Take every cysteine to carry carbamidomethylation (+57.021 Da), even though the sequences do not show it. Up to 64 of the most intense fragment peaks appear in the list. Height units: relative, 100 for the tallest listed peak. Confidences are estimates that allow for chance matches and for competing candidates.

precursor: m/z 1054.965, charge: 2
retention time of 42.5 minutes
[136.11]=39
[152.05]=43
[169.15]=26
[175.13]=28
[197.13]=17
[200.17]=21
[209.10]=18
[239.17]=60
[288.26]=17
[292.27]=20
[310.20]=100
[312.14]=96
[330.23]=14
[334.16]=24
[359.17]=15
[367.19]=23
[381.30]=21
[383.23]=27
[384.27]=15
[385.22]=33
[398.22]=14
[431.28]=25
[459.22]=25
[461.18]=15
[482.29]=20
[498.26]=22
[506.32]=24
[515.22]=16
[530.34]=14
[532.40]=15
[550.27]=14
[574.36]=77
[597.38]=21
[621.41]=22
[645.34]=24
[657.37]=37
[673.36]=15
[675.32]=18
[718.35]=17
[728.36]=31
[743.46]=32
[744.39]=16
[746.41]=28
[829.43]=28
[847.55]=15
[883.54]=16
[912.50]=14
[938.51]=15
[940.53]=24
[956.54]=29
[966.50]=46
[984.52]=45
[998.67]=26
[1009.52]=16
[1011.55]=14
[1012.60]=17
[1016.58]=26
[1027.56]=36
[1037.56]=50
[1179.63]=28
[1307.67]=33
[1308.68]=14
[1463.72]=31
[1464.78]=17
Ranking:
1. QADSMLGVQYSSCCYAIR [90%]
PTMs: only the fixed ones; Theoretical neutral mass: 2107.9125 Da; Explained intensity: 19%; Bond coverage: 7 of 17; Source protein: LPS-assembly protein LptD (lptD, Q8XA13); Location: 712-729; Measured neutral mass: 2107.915 Da
Labelled peaks:
175.13 y1 +R
288.26 y2 +I
1016.58 y8
1179.63 y9 +Y
1307.67 y10 +Q
1463.72 y12 +GV
200.17 b2 +QA
385.22 b4-NH3
515.22 b5-H2O
675.32 a7
912.50 b9-H2O or y7-NH3
136.11 Imm-Y
1308.68 y10 isotope
1464.78 y12 isotope

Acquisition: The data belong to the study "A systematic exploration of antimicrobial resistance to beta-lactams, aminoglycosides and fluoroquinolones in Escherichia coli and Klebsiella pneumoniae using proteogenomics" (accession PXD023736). Organism of origin: Escherichia coli. Clinical Escherichia coli and Klebsiella pneumoniae isolates were profiled by whole genome sequencing, broth microdilution susceptibility testing and shotgun proteomics to see which antimicrobial resistance proteins can be detected by LC-MS/MS and explain resistance to beta-lactams, aminoglycosides and fluoroquinolones. Protein abundances, including porins, were compared between resistant and susceptible isolates. Sample details: material: cell pellet; medium: Mueller-Hinton II broth; time: overnight culture. Protein digestion was performed with trypsin. Measured on Orbitrap Fusion Lumos (HCD). MS2 resolution: low (0.5 m/z tolerance).